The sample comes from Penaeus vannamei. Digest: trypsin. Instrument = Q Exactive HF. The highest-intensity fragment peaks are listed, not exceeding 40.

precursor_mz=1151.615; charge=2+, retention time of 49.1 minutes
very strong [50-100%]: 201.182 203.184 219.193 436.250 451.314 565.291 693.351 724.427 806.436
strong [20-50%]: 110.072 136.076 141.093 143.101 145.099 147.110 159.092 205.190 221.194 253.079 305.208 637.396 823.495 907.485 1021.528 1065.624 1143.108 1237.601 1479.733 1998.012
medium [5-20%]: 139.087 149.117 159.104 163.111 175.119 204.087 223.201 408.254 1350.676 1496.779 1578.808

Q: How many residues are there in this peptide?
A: The peptide has 14 residues.

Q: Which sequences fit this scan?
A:
- (itraq8)-MEQLTNTDLEVSWK(itraq8), probability 99%

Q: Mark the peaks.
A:
  451.314 y1
  637.396 y2
  724.427 y3
  823.495 y4
  1065.624 y6
  1496.779 y10
  436.250 b1
  565.291 b2
  693.351 b3
  806.436 b4
  907.485 b5
  1021.528 b6
  1237.601 b8
  1350.676 b9
  1479.733 b10
  1578.808 b11
  408.254 a1
  1143.108 parent-NH3++
  159.092 imm W